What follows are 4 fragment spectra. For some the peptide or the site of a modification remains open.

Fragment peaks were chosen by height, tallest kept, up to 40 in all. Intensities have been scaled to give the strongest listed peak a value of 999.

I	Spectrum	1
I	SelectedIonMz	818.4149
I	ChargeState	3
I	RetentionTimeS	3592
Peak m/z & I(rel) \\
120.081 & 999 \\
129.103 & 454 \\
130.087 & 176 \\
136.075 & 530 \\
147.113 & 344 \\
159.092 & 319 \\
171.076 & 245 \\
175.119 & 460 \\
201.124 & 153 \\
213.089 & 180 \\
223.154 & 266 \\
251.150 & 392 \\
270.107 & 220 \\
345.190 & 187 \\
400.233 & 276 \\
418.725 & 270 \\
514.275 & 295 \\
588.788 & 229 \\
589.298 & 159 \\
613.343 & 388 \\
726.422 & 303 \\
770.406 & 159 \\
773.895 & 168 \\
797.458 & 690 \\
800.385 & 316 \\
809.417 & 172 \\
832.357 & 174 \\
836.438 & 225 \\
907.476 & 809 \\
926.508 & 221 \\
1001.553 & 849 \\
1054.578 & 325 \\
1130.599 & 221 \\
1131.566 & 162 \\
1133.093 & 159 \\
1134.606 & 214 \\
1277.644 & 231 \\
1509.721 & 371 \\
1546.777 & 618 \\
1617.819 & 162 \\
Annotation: 175.119 (y1), 400.233 (y3), 514.275 (y4), 613.343 (y5), 726.422 (y6), 797.458 (y7), 1001.553 (y9), 1130.599 (y10), 1277.644 (y11), 1546.777 (y14), 773.895 (y14^2+), 1617.819 (y15), 809.417 (y15^2+), 251.150 (b2), 345.190 (b6^2+), 836.438 (b7), 418.725 (b7^2+), 907.476 (b8), 588.788 (b11^2+), 1509.721 (b14), 800.385 (y15-H2O^2+), 1131.566 (b21-NH3^2+), 223.154 (a2), 201.124 (internal IS), 270.107 (internal PGD), 120.081 (imm. F)
Possible identities:
* HLISTHFAPGDFQ[Deamidated]GFALVNPQR (confident)
Error: -2.4 ppm | Cleavages seen: 14 of 21 | Residues whose order the peaks leave open: H1-L2, I3-H6, P9-D11, P20-Q21

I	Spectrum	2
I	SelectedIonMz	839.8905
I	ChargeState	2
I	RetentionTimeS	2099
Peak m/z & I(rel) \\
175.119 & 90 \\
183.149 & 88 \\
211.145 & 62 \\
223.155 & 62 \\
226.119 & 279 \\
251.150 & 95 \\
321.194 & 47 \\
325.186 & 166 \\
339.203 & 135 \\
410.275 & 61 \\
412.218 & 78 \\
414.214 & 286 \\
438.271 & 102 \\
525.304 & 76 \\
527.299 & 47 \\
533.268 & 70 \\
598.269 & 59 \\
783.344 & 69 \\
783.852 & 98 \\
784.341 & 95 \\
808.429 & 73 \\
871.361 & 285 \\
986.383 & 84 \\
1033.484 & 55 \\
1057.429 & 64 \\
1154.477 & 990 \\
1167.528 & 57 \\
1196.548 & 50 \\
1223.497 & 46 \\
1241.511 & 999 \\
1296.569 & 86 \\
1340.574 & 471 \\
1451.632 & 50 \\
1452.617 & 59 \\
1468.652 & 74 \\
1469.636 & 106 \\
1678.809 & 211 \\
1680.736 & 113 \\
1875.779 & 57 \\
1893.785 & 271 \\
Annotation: no assignments
Possible identities: no confident match

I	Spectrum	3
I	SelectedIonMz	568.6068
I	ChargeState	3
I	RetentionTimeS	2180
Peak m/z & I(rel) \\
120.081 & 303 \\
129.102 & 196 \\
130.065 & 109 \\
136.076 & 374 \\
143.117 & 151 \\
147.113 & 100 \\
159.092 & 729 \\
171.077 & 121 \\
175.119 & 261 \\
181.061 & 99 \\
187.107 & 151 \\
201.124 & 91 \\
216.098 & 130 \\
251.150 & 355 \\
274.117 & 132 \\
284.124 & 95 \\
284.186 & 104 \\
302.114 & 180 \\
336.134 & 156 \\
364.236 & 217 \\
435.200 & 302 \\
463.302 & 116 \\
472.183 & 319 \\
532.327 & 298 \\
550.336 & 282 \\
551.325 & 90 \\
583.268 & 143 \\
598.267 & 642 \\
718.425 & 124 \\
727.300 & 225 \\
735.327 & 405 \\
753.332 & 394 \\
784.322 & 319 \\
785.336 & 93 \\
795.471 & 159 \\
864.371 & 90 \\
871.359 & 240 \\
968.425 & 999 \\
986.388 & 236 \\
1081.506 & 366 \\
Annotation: no assignments
Possible identities: none found

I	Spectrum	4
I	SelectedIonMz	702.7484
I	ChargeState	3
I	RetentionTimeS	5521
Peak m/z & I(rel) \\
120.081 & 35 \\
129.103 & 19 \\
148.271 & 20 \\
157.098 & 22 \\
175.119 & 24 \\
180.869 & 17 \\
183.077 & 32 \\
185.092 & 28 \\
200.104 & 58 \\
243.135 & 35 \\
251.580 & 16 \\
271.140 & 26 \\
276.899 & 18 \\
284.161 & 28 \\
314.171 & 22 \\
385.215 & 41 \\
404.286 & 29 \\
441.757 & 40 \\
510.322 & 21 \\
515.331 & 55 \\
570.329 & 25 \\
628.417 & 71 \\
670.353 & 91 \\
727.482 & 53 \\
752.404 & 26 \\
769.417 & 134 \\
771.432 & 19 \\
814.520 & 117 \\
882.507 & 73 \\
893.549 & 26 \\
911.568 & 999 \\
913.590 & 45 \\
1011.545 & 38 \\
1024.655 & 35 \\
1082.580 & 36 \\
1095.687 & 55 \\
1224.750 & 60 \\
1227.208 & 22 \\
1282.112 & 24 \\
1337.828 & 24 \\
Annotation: 175.119 (y1), 515.331 (y4), 628.417 (y5), 727.482 (y6), 814.520 (y7), 911.568 (y8), 1024.655 (y9), 1095.687 (y10), 1224.750 (y11), 1337.828 (y12), 200.104 (b2), 271.140 (b3), 670.353 (b7), 769.417 (b8), 882.507 (b9), 1011.545 (b10), 1082.580 (b11), 385.215 (y3-NH3), 893.549 (y8-H2O), 183.077 (b2-NH3), 752.404 (b8-NH3), 157.098 (internal PS-CO), 185.092 (internal PS), 243.135 (internal IQ[Deamidated]), 284.161 (internal PSV), 314.171 (internal IQ[Deamidated]A)
Possible identities:
* AQASAQLVIQ[Deamidated]ALPSVLINIR (confident)
Error: +1.2 ppm | Cleavages seen: 13 of 19 | Residues whose order the peaks leave open: A1-Q2, S4-L7, I17-I19

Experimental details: The sample was taken from Homo sapiens. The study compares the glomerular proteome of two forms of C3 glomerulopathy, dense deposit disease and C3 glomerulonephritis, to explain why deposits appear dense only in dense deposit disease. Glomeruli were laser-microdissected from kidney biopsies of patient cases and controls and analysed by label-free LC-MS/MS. FFPE kidney sections; glomeruli laser-microdissected, heat-extracted in Tris/zwittergent, reduced (TCEP), alkylated, trypsin/LysC digested; nanoLC C18 80-min gradient, DDA on Orbitrap Exploris 480 or Q Exactive HF. Sample details: material: laser-microdissected glomeruli (FFPE kidney biopsy). Proteolysis was carried out with trypsin.